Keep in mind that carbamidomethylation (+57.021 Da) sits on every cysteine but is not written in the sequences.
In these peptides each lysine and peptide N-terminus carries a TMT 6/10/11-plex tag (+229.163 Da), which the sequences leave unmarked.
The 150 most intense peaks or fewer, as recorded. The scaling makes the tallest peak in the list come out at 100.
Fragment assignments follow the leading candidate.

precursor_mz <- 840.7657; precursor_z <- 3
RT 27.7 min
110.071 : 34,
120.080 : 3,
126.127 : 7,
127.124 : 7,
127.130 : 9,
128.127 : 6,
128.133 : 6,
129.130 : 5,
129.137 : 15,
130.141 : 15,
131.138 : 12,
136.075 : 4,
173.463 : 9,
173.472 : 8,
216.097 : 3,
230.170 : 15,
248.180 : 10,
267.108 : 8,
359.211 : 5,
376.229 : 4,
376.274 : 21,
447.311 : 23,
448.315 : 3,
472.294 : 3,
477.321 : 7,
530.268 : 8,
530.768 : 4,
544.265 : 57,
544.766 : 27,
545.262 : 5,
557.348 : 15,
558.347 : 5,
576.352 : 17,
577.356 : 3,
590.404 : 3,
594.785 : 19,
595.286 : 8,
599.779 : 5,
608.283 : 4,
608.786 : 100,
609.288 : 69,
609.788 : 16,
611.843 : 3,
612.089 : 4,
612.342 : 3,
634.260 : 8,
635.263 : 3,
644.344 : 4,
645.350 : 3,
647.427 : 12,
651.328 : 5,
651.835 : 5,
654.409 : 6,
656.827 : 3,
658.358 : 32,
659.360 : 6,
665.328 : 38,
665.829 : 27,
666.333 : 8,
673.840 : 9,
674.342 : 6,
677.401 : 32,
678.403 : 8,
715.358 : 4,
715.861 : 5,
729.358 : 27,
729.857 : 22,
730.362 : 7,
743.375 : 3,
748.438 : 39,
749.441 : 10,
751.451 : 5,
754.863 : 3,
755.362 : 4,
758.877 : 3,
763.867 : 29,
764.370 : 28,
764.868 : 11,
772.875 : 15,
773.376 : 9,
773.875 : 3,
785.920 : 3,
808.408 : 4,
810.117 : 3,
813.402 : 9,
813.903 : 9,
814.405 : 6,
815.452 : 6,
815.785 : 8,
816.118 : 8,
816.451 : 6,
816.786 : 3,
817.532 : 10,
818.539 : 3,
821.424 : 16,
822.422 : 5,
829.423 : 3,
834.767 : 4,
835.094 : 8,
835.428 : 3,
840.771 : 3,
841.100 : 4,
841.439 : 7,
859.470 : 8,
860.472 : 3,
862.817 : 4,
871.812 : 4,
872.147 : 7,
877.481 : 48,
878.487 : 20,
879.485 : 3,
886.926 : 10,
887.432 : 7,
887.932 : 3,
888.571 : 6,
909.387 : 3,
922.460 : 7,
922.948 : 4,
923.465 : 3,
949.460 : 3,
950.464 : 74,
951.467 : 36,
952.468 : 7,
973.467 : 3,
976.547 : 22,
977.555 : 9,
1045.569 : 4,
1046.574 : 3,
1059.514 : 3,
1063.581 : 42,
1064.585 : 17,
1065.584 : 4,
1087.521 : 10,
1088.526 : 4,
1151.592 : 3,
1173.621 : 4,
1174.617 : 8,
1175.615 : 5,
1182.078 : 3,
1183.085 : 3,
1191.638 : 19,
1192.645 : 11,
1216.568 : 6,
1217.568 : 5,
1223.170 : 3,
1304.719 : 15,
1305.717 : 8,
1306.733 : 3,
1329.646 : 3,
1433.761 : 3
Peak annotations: 376.274 is y1 +K | 447.311 is y2 +A | 576.352 is y3 +E | 677.401 is y4 +T | 748.438 is y5 +A | 877.481 is y6 +E | 976.547 is y7 +V | 1063.581 is y8 +S | 1191.638 is y9 +Q | 1304.719 is y10 +L | 1433.761 is y11 +E | 785.920 is y12 2+ +H | 359.211 is b1 +E | 472.294 is b2 +L | 658.358 is b4 +AD | 821.424 is b5 +Y | 950.464 is b6 +E | 1087.521 is b7 +H | 544.265 is b7 2+ | 1216.568 is b8 +E | 608.786 is b8 2+ | 1329.646 is b9 +L | 665.328 is b9 2+ | 729.358 is b10 2+ +Q | 772.875 is b11 2+ +S | 886.926 is b13 2+ +VE | 558.347 is y3-H2O | 859.470 is y6-H2O | 1045.569 is y8-H2O | 1173.621 is y9-H2O | 1174.617 is y9-NH3 | 599.779 is b8-H2O 2+ | 763.867 is b11-H2O 2+ | 813.402 is b12-H2O 2+ | 834.767 is parent-H2O 3+ | 835.094 is parent-NH3 3+ | 216.097 is internal QS | 267.108 is internal EH | 110.071 is immonium H | 136.075 is immonium Y | 230.170 is whole tag | 126.127 is reporter ion | 127.124 is reporter ion | 127.130 is reporter ion | 128.127 is reporter ion | 128.133 is reporter ion | 129.130 is reporter ion | 129.137 is reporter ion | 130.141 is reporter ion | 131.138 is reporter ion | 448.315 is y2 13C | 544.766 is b7 2+ 13C | 545.262 is b7 2+ 13C2 | 577.356 is y3 13C | 609.288 is b8 2+ 13C | 609.788 is b8 2+ 13C2 | 659.360 is b4 13C | 665.829 is b9 2+ 13C | 666.333 is b9 2+ 13C2 | 678.403 is y4 13C | 729.857 is b10 2+ 13C | 730.362 is b10 2+ 13C2 | 749.441 is y5 13C | 764.370 is b11-H2O 2+ 13C | 764.868 is b11-H2O 2+ 13C2 | 773.376 is b11 2+ 13C | 773.875 is b11 2+ 13C2 | 813.903 is b12-H2O 2+ 13C | 814.405 is b12-H2O 2+ 13C2 | 822.422 is b5 13C | 835.428 is parent-NH3 3+ 13C | 860.472 is y6-H2O 13C | 878.487 is y6 13C | 879.485 is y6 13C2 | 887.432 is b13 2+ 13C | 887.932 is b13 2+ 13C2 | 951.467 is b6 13C | 952.468 is b6 13C2 | 977.555 is y7 13C | 1046.574 is y8-H2O 13C | 1064.585 is y8 13C | 1065.584 is y8 13C2 | 1088.526 is b7 13C | 1175.615 is y9-NH3 13C | 1192.645 is y9 13C | 1217.568 is b8 13C | 1305.717 is y10 13C
Sequence: ELADYEHELQSVEATEAK - 0.99
Elemental formula: C104[13C]8H176N24[15N]2O39 | Precursor mass error: -1.8 ppm | Matched intensity: 80% | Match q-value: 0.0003 | Protein: N-acetyltransferase-like protein (CTHT_0064840, G0SG30) | Protein's organism: Chaetomium thermophilum
Another precursor seems to contribute: VIDPPPPNETSSGIAGLGLTK (3+, m/z 841.14): 477.321 is y2 | 557.348 is b3 | 590.404 is y3 | 647.427 is y4 | 751.451 is b5 | 817.532 is y6 | 888.571 is y7

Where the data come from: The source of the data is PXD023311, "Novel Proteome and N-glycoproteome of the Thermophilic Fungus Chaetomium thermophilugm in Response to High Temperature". The analysed material came from Thermochaetoides thermophila. Conditions of this sample: strain: CGMCC 3.17990; material: mycelium; medium: CCM medium; time: 3 days growth; temperature: 30, 50 and 55 °C mixed in one TMT set; fraction: 7. The proteins underwent trypsin digestion. The peptide ions were fragmented by HCD; the mass spectrometer was Q Exactive Plus.